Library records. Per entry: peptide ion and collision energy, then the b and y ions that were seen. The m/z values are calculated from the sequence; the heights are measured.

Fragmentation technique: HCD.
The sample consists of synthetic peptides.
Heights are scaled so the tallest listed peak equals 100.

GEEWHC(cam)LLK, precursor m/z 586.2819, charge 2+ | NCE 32
147.113	87	y1
187.071	100	b2
260.197	38	y2
316.114	31	b3
335.689	13	y5^2+
373.281	13	y3
428.729	29	y6^2+
456.687	4	b7^2+
493.250	24	y7^2+
502.193	7	b4
533.312	69	y4
557.771	11	y8^2+
639.252	18	b5
670.370	95	y5
799.283	24	b6
856.450	49	y6
912.367	36	b7
985.492	36	y7
1025.451	24	b8

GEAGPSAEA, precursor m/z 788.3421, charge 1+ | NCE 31
187.071	13	b2
258.108	11	b3
315.130	11	b4
377.167	8	y4
474.219	100	y5
499.215	20	b6
531.241	43	y6
570.252	28	b7
602.278	20	y7
699.294	17	b8

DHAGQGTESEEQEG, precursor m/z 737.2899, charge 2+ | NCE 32
205.082	28	y2
253.093	45	b2
324.130	38	b3
333.140	26	y3
334.143	6	b7^2+
381.152	20	b4
398.665	9	b8^2+
442.181	8	b9^2+
462.183	6	y4
506.702	14	b10^2+
509.210	52	b5
566.232	23	b6
571.223	23	b11^2+
635.253	6	b12^2+
667.279	31	b7
699.774	17	b13^2+
796.322	100	b8
883.354	38	b9
1012.397	82	b10
1141.439	80	b11
1269.498	25	b12